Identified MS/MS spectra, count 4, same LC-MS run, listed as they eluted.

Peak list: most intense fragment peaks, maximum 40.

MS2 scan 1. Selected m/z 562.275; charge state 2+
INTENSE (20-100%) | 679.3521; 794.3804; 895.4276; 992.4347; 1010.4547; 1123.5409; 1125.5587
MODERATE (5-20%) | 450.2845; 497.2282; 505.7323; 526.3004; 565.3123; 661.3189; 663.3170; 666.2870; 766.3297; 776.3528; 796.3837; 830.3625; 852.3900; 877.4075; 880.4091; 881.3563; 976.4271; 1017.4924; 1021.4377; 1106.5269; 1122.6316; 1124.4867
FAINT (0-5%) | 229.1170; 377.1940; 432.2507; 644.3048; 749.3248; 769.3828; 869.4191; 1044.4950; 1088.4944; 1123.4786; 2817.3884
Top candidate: LDTDNDRFK
Reliability: confident
Lower-ranked matches: none
Theoretical neutral mass: 1122.5306 Da; Explained intensity: 66%; Stretches of unproven order: F8-K9
Explained peaks: 229.1170 b2, 450.2845 y3, 505.7323 y8^2+, 565.3123 y4, 679.3521 y5, 794.3804 y6, 830.3625 b7, 877.4075 y7-H2O, 895.4276 y7, 992.4347 y8-H2O, 1010.4547 y8, 1123.5409 precursor

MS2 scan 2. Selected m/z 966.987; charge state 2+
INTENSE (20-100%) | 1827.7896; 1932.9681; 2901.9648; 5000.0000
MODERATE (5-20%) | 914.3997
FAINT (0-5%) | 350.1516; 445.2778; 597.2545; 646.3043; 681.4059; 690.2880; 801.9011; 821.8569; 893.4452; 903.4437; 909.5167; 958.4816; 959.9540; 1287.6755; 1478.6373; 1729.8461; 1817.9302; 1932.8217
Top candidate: DSTDKVYSQDLHVIQGK
Reliability: probable
Lower-ranked matches: none
Theoretical neutral mass: 1931.9589 Da; Explained intensity: 48%; Stretches of unproven order: S2-V6, Y7-Q9, D10-L11, H12-V13, I14-Q15, G16-K17
Explained peaks: 445.2778 y4, 646.3043 b6, 681.4059 y6, 909.5167 y8, 958.4816 precursor-NH3^2+, 1287.6755 y11, 1729.8461 b15, 1817.9302 y16, 1932.9681 precursor

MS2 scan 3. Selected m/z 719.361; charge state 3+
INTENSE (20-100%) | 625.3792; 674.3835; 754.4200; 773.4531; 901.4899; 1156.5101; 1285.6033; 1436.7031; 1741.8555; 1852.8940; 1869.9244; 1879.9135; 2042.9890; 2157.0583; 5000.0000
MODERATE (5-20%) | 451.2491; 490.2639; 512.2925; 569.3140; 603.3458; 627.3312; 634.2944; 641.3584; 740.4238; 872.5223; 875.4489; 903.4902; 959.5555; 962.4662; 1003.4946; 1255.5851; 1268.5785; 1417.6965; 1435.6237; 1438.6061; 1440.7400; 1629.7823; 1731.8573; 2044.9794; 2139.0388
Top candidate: IYMFDRDNTVFEISHIR
Reliability: probable
Lower-ranked matches: none
Theoretical neutral mass: 2155.0521 Da; Explained intensity: 30%; Stretches of unproven order: M3-T9, S14-R17
Explained peaks: 451.2491 y7^2+, 512.2925 y4, 625.3792 y5, 754.4200 y6, 901.4899 y7, 1156.5101 b9, 1255.5851 b10, 1731.8573 y14-NH3, 1879.9135 y15, 2042.9890 y16
Likely also present: LIIDDAVNDDNSVVALSQQK [z=3] - 490.2639 y4, 603.3458 y5, 674.3835 y6, 740.4238 b7, 773.4531 y7, 872.5223 y8, 959.5555 y9, 1417.6965 y13

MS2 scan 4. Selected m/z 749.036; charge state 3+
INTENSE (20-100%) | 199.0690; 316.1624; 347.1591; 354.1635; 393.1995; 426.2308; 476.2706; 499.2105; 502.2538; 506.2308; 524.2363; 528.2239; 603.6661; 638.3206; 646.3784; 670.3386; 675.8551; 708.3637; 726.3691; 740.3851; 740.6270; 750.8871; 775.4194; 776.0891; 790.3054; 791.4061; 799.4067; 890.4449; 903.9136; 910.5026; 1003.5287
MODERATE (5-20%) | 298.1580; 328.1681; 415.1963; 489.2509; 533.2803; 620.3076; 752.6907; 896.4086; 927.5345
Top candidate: (-17.03)-QLESTIAAMQADLDEAVSELK
Reliability: probable
Lower-ranked matches: none
Theoretical neutral mass: 2244.0831 Da; Explained intensity: 37%; Stretches of unproven order: Q1-E3, S4-A7, A8-D12, A16-V17, S18-K21
Explained peaks: 354.1635 b3, 476.2706 y4, 524.2363 b5-H2O, 646.3784 y6, 726.3691 b7, 775.4194 y7, 890.4449 y8, 1003.5287 y9

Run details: Source species: Adineta vaga. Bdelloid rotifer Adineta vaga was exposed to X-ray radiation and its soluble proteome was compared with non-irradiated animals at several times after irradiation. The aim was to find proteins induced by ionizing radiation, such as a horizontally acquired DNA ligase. Experimental condition: material: whole animal soluble protein extract. The proteins were cleaved with trypsin. Instrument | timsTOF Pro.